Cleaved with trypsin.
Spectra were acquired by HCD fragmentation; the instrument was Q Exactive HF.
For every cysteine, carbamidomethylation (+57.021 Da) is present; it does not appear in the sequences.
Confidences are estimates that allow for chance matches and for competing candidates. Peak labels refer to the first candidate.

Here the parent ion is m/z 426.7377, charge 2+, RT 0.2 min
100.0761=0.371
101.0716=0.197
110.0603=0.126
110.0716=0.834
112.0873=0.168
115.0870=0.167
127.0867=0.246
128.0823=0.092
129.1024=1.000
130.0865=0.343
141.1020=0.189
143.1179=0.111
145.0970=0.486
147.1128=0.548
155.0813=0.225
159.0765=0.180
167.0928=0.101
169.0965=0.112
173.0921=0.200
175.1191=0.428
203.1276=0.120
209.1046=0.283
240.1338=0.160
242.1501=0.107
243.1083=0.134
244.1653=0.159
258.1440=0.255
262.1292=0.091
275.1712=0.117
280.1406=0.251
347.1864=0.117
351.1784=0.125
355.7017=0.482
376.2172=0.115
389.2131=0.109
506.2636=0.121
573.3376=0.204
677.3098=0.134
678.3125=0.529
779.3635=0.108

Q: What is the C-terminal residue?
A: K, lysine.

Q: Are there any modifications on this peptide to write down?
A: Modifications to report: none.

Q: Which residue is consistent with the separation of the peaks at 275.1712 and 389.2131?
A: The separation is 114.0419, consistent with asparagine (N) at residue mass 114.0429.

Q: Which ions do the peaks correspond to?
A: 147.11 y1 +K | 275.17 y2 +Q | 389.21 y3 +N | 573.34 y5 +AI | 355.70 y6^2 +H | 280.14 b3 +AAH | 351.18 b4 +A | 129.10 y1-H2O | 130.09 y1-NH3 | 258.14 y2-NH3 | 347.19 y6-NH3^2 | 262.13 b3-H2O | 115.09 a2 | 101.07 imm(Q) | 110.07 imm(H)

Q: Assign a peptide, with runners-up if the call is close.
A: AAHAINQK
Certainty: 99%
Lower-ranked matches: -

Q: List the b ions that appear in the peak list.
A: b3 and b4.

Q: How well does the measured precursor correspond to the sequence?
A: Calc. m/z 426.7380, error -0.6 ppm.